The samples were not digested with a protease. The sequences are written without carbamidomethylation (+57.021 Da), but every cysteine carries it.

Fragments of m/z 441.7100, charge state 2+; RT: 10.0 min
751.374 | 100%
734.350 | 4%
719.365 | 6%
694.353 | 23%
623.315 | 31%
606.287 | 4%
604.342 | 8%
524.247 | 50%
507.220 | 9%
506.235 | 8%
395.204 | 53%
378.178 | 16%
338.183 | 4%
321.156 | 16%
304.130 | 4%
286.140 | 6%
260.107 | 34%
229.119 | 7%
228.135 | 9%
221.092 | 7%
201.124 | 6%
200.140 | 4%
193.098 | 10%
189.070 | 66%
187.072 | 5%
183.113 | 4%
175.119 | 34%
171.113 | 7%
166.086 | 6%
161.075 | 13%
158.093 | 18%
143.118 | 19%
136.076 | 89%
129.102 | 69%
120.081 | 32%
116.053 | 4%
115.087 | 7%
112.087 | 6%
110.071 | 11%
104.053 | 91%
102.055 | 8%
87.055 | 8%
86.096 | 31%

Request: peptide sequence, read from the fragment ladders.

Taking the precursor at m/z 441.7100 with its charge of 2+, we get a neutral mass of 881.405 Da.

y ions: C-terminus first, starting mass water plus a proton (19.018):
y1 175.119: +156.101 = R
y2 338.183: +163.064 = Y
y3 395.204: +57.021 = G
y4 524.247: +129.043 = E
y5 623.315: +99.068 = V
y6 694.353: +71.038 = A
y7 751.374: +57.021 = G
What is left from the last y ion to MH+: 131.04 = M

b series, read from the N-terminus, beginning at a proton (1.007):
b2 189.070: +188.063 = possibly G + M, or S + T (order not shown)
b3 260.107: +71.037 = A

The matched peptide reads MGAVEGYR and has a calculated mass of 881.407 Da.

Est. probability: 99%
Peak labels:
102.055 imm. E
104.053 imm. M
112.087 imm. R-NH3
136.076 imm. Y
143.118 int. AV-CO
158.093 y1-NH3+
161.075 a2+
171.113 int. AV
175.119 y1+
187.072 int. EG
189.070 b2+
193.098 int. GY-CO
201.124 int. VE-CO
221.092 int. GY
228.135 int. GAV
229.119 int. VE
260.107 b3+
286.140 int. VEG
321.156 y2-NH3+
338.183 y2+
378.178 y3-NH3+
395.204 y3+
506.235 y4-H2O+
507.220 y4-NH3+
524.247 y4+
606.287 y5-NH3+
623.315 y5+
694.353 y6+
734.350 y7-NH3+
751.374 y7+